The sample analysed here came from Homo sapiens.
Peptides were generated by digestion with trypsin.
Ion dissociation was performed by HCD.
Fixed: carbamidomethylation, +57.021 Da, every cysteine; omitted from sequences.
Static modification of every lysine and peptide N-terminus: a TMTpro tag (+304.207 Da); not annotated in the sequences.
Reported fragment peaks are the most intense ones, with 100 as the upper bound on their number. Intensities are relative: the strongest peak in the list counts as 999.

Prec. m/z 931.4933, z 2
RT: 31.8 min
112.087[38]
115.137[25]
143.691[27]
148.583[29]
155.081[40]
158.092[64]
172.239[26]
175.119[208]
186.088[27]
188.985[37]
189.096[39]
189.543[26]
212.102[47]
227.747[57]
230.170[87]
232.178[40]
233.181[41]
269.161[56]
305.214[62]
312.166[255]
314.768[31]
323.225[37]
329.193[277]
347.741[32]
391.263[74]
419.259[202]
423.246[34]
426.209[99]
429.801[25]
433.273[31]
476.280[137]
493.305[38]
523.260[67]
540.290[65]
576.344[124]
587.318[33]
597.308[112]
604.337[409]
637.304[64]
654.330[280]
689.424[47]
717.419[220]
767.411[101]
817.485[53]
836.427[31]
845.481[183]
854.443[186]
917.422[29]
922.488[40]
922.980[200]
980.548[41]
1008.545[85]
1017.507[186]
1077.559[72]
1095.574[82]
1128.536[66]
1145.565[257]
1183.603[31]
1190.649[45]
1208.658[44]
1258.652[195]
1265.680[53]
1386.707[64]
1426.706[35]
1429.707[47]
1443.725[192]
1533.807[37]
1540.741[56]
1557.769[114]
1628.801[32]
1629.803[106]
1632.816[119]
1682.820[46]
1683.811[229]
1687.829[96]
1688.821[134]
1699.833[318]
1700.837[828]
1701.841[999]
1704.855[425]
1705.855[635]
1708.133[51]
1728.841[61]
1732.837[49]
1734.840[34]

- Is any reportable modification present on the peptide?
  No modification to report.

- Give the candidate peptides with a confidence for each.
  {"NGQIQYSIGGPNPGR": 0.99}

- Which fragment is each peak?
  y1+ = 175.119 | y3+ = 329.193 | y5+ = 540.290 | y6+ = 597.308 | y7+ = 654.330 | y8+ = 767.411 | y9+ = 854.443 | y10+ = 1017.507 | y11+ = 1145.565 | y12+ = 1258.652 | y13+ = 1386.707 | y14+ = 1443.725 | b1+ = 419.259 | b2+ = 476.280 | b3+ = 604.337 | b4+ = 717.419 | b5+ = 845.481 | b6+ = 1008.545 | b7+ = 1095.574 | b8+ = 1208.658 | b9+ = 1265.680 | b12+ = 1533.807 | y1-NH3+ = 158.092 | y3-NH3+ = 312.166 | y4-NH3+ = 426.209 | y5-NH3+ = 523.260 | y7-NH3+ = 637.304 | y9-H2O+ = 836.427 | y11-NH3+ = 1128.536 | y14-NH3+ = 1426.706 | b3-NH3+ = 587.318 | b7-H2O+ = 1077.559 | b8-H2O+ = 1190.649 | a1+ = 391.263 | a3+ = 576.344 | a4+ = 689.424 | a5+ = 817.485 | a6+ = 980.548 | precursor-H2O++ = 922.488 | precursor-NH3++ = 922.980 | internal GP = 155.081 | internal GQ = 186.088 | internal PN = 212.102 | Imm-R-NH3 = 112.087 | intact tag = 305.214

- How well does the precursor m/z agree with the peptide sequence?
  m/z calculated: 931.4956. Resulting error: -2.5 ppm.

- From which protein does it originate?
  NHL repeat-containing protein 2 (NHLRC2, Q8NBF2), residues 254 to 268.

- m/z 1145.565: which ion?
  m/z 1145.565, ion y11+, the last 11 residues (QYSIGGPNPGR), charge 1+.